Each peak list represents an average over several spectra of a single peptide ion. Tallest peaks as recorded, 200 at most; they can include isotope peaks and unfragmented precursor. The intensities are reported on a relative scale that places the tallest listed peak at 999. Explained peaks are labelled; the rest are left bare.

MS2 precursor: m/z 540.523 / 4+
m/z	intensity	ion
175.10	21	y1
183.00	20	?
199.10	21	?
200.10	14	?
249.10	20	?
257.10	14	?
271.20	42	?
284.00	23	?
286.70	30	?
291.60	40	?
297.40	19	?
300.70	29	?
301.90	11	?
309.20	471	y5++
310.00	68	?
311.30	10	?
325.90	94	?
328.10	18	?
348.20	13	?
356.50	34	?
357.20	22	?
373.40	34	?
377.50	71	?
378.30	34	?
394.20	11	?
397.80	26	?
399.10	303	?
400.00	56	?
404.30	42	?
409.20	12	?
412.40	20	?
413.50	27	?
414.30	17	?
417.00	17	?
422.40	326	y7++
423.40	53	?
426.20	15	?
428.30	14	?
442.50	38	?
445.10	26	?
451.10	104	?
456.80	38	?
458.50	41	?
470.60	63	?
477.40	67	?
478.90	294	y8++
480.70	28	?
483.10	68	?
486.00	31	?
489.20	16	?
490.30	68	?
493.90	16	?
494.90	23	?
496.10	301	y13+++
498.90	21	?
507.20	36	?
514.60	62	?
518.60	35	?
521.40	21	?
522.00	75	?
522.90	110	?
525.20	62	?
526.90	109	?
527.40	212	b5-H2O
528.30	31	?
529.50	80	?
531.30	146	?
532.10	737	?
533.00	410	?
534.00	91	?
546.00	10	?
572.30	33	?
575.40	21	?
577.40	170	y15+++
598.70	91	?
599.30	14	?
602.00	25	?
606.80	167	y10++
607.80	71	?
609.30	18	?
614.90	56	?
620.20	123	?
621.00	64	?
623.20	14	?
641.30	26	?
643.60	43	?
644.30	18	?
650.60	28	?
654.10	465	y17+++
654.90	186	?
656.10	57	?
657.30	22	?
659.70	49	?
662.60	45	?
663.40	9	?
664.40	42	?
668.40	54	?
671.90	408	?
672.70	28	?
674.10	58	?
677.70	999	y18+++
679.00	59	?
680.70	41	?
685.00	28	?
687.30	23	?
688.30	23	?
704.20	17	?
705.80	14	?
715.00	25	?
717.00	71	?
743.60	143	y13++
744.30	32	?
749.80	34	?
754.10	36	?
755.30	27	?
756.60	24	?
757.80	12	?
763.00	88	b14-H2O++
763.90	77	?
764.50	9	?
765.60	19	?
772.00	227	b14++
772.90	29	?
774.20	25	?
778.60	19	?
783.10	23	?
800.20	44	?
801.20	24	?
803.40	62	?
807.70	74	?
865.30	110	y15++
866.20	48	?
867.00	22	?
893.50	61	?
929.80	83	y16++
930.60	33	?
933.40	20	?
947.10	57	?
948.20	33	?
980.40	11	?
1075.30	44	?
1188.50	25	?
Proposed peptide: KATEDEGSEQKIPEATNRR [0.99]
PTMs: none; Elemental formula: C87H147N29O35; Explained intensity: 38%; Bond coverage: 10 of 18; Source protein: Antithrombin-III (SERPINC1, P01008); Position in protein: 61-79; Species: Homo sapiens

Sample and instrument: The sample material stems from Homo sapiens. Frag. method: CID. Fragment m/z values are accurate only to about 0.5.